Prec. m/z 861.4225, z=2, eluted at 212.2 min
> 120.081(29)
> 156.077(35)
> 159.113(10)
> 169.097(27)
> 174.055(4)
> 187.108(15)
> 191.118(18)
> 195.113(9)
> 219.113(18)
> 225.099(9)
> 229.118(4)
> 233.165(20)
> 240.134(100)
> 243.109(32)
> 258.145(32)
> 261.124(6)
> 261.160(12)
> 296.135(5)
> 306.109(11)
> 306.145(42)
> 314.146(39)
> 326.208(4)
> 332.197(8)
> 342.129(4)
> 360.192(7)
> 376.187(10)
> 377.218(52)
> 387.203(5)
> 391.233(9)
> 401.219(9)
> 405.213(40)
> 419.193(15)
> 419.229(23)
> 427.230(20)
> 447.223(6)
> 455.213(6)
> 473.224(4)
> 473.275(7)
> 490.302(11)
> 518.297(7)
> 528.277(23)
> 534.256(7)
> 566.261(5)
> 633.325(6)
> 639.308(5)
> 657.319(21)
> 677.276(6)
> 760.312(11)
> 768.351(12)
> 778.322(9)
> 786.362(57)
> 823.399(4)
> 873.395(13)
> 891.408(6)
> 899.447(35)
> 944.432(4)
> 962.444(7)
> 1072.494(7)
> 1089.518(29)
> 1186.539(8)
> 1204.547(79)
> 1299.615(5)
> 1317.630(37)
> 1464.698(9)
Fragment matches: 156.08: y_1 +H, 243.11: y_2 +S, 314.15: y_3 +A, 427.23: y_4 +I, 528.28: y_5 +T, 657.32: y_6 +E, 786.36: y_7 +E, 899.45: y_8 +I, 1089.52: y_9 +W[+3.9949], 1204.55: y_10 +D, 1317.63: y_11 +I, 1464.70: y_12 +F, 187.11: b_2 +VS, 258.15: b_3 +A, 405.21: b_4 +F, 518.30: b_5 +I, 633.33: b_6 +D, 823.40: b_7 +W[+3.9949], 225.10: y_2-H2O, 296.14: y_3-H2O, 639.31: y_6-H2O, 768.35: y_7-H2O, 1186.54: y_10-H2O, 1299.62: y_11-H2O, 169.10: b_2-H2O, 240.13: b_3-H2O, 387.20: b_4-H2O, 159.11: a_2, 377.22: a_4, 490.30: a_5, 191.12: internal-AF-CO, 219.11: internal-AF, 229.12: internal-ID, 233.17: internal-FI-CO, 261.16: internal-FI, 306.11: internal-DW[+3.9949], 306.15: internal-SAF, 332.20: internal-AFI, 376.19: internal-FID, 419.19: internal-IDW[+3.9949], 419.23: internal-SAFI, 447.22: internal-AFID, 473.22: internal-IEET, 566.26: internal-FIDW[+3.9949], 120.08: imm. F
Best candidate: VSAFIDW[+3.9949]IEETIASH [strong, 90%]
Mods: oxidation to kynurenine on W7
Elemental formula: C78H116N18O26
Mass error: -0.2 ppm
Backbone bonds with an ion: 13 of 14
Neutral mass: 1720.830 Da

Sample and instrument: Digestion was done with trypsin. Mass spectrometer Orbitrap Fusion, fragmentation HCD.